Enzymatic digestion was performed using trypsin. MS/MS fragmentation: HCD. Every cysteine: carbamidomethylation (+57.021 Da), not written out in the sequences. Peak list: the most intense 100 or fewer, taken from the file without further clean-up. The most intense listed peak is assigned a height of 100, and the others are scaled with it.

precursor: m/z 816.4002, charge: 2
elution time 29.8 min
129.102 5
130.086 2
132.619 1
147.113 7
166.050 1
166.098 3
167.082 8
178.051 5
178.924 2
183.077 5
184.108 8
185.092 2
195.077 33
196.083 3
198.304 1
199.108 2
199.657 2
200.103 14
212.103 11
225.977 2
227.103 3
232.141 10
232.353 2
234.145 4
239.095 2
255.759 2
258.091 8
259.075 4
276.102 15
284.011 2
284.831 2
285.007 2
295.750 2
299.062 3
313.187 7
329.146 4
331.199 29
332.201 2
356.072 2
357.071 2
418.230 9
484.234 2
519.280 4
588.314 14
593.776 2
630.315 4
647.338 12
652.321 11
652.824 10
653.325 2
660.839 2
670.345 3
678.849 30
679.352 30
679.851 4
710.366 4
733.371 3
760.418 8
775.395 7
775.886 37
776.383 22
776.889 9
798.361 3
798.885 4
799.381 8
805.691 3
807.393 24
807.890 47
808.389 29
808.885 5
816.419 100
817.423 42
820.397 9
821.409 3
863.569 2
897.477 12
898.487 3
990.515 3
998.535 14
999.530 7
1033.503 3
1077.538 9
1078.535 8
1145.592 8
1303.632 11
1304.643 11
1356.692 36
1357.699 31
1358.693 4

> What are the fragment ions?
129.102 y(1)-H2O+; 130.086 y(1)-NH3+; 147.113 y(1)+; 167.082 SP-H2O internal; 185.092 SP internal; 212.103 b(2)-CH4SO+; 234.145 y(2)+; 258.091 b(2)-H2O+; 259.075 b(2)-NH3+; 276.102 b(2)+; 313.187 y(3)-H2O+; 331.199 y(3)+; 332.201 y(3)+ isotope; 418.230 y(4)+; 484.234 b(8)-H2O++; 519.280 y(5)+; 630.315 y(11)++; 647.338 y(6)+; 670.345 y(12)-NH3++; 678.849 y(12)++; 679.352 y(12)++ isotope; 679.851 y(12)++ 2nd isotope; 710.366 PNFTHI internal; 760.418 y(7)+; 807.393 parent-H2O++; 807.890 parent-NH3++; 808.389 parent-NH3++ isotope; 808.885 parent-NH3++ 2nd isotope; 897.477 y(8)+; 898.487 y(8)+ isotope; 998.535 y(9)+; 999.530 y(9)+ isotope; 1145.592 y(10)+; 1356.692 y(12)+; 1357.699 y(12)+ isotope; 1358.693 y(12)+ 2nd isotope

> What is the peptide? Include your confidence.
#1 QM(+15.99)PNFTHIQTSPSK - secure

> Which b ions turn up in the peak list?
b2.